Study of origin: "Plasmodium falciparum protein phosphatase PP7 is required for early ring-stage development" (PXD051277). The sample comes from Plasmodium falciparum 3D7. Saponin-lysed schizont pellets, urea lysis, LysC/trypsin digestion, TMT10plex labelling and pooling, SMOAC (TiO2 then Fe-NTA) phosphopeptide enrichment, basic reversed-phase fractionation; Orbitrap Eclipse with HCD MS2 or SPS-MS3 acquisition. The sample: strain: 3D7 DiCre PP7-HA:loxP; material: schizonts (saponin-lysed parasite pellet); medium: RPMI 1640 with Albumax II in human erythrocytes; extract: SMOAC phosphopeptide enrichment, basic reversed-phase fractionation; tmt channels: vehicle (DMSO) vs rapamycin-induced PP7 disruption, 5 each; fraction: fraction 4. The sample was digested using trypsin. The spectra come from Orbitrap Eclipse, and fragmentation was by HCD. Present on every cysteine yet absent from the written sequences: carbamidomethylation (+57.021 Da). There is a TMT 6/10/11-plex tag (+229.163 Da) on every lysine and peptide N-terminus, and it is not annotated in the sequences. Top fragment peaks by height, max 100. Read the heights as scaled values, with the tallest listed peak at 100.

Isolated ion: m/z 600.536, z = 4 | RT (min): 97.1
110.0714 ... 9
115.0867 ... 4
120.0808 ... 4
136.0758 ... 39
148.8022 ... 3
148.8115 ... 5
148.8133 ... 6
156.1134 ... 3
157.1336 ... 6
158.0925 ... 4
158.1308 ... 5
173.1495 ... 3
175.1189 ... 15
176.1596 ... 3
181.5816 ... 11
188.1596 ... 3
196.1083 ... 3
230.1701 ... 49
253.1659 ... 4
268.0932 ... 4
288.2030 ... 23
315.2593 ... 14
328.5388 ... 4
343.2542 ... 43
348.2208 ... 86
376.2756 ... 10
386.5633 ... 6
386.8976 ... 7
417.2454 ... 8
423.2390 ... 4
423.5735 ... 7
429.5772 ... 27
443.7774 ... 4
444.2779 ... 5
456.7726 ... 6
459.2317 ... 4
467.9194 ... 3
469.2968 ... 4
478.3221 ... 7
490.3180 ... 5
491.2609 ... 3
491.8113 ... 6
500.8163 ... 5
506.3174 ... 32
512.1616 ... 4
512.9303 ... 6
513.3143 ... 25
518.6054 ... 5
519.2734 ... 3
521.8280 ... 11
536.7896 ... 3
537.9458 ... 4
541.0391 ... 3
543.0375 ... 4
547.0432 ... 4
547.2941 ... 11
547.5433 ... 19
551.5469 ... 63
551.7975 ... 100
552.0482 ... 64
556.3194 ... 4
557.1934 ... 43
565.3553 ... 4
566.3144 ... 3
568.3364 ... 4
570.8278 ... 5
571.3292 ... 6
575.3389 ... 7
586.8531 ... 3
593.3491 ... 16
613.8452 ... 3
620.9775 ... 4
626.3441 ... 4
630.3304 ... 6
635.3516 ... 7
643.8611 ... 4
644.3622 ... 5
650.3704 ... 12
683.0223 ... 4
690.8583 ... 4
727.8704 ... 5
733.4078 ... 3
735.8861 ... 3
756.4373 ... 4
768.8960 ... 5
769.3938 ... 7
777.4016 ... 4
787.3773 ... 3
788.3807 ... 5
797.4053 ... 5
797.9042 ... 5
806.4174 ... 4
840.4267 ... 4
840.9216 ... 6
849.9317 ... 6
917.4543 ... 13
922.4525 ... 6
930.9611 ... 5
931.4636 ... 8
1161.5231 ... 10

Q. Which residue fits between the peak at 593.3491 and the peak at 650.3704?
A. The residue matching the gap of 57.0213 is glycine (G), residue mass 57.0215.

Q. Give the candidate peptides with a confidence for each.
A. LYSGT(+79.97)S(+79.97)DEDLRSLRELR
Estimated confidence: 0.98

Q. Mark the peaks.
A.
| m/z | ion |
|---|---|
| 136.0758 | imm Y |
| 158.0925 | y1-NH3+ |
| 175.1189 | y1+ |
| 230.1701 | tag ion |
| 288.2030 | y2+ |
| 315.2593 | a1+ |
| 343.2542 | b1+ |
| 348.2208 | y8+++ |
| 386.5633 | y9+++ |
| 386.8976 | y9+++ M+1 |
| 417.2454 | y3+ |
| 429.5772 | y10+++ |
| 456.7726 | y7-NH3++ |
| 467.9194 | y11+++ |
| 478.3221 | a2+ |
| 506.3174 | b2+ |
| 513.3143 | y8-NH3++ |
| 521.8280 | y8++ |
| 556.3194 | y4-NH3+ |
| 565.3553 | a3+ |
| 570.8278 | y9-NH3++ |
| 571.3292 | y9-NH3++ M+1 |
| 575.3389 | b3-H2O+ |
| 593.3491 | b3+ |
| 635.3516 | y10-NH3++ |
| 643.8611 | y10++ |
| 644.3622 | y10++ M+1 |
| 650.3704 | b4+ |
| 733.4078 | b5-H3PO4+ |
| 735.8861 | y12-H3PO4++ |
| 756.4373 | y6-NH3+ |

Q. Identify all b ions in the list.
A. b1, b2, b3 and b4.